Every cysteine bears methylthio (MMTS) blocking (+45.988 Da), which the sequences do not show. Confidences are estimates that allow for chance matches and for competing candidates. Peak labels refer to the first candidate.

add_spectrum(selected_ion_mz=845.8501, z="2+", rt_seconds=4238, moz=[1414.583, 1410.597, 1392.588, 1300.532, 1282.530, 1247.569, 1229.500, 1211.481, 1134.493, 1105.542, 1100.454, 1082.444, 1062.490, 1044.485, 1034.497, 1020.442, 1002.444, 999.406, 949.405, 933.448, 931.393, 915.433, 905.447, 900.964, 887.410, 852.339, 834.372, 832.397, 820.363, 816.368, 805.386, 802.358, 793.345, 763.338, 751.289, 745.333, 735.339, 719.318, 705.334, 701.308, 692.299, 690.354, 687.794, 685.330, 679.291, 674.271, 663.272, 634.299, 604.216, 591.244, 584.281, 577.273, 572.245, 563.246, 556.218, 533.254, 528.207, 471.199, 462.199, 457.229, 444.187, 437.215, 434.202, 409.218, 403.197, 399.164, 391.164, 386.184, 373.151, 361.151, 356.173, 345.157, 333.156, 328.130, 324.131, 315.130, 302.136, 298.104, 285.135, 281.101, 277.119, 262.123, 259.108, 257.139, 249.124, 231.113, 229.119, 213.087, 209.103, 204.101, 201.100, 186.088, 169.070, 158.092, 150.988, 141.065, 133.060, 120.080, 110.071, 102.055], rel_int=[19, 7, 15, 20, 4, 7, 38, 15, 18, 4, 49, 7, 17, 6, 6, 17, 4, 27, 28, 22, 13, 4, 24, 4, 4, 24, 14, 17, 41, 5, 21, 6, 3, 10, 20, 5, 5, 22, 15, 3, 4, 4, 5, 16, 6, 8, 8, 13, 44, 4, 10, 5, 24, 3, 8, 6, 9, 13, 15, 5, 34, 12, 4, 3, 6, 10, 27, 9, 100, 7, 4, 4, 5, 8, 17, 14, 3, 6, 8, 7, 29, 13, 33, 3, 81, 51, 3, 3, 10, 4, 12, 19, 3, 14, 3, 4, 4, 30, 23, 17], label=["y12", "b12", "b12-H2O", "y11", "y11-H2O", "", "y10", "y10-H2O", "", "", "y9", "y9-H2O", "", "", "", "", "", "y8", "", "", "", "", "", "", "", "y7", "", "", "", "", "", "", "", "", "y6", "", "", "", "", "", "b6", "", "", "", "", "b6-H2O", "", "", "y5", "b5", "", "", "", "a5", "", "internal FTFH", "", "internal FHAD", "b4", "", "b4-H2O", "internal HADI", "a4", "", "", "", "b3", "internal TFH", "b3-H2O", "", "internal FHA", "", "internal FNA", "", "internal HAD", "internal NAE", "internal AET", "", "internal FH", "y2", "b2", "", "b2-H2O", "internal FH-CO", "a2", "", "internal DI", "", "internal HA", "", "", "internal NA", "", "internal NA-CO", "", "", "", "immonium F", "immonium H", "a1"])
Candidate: EFNAETFTFHADIC
Posterior probability: 99%
Modifications: only the fixed ones; Chemical formula: C75H103N17O24S2; Precursor mass error: +3.1 ppm; Bond coverage: 9 of 13; Cleavage: one end was not made by the enzyme; Residues whose order the peaks leave open: E1-F2, H10-D12, I13-C14

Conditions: The sample material stems from Homo sapiens. Sample details: material: amniotic fluid. The proteins were cleaved with trypsin. The spectra were recorded on Orbitrap Exploris 480.